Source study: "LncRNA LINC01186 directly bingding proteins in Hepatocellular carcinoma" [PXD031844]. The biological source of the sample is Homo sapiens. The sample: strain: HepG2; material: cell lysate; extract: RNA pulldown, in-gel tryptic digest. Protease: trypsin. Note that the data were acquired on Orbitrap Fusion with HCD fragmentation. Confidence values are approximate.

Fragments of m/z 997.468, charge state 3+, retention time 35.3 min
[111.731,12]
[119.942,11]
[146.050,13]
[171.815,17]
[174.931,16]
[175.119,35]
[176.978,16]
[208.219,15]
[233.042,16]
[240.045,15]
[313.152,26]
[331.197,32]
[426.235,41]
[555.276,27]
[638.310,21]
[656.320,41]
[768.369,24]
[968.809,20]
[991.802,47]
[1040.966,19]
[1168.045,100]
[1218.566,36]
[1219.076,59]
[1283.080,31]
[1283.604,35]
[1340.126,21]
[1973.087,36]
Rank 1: SPGALETPSAAGSQGNTASQGKEGPYSEPSK (60%)
Neutral mass: 2989.382 Da
Ion assignments: 1168.05 y24++ | 1219.08 y25++ isotope | 991.80 parent-NH3+++ | 656.32 b7+ | 426.24 b5+ | 1218.57 y25++ | 331.20 y3+ | 1283.08 y26++ | 555.28 b6+ | 313.15 b4+ | 638.31 b7-H2O+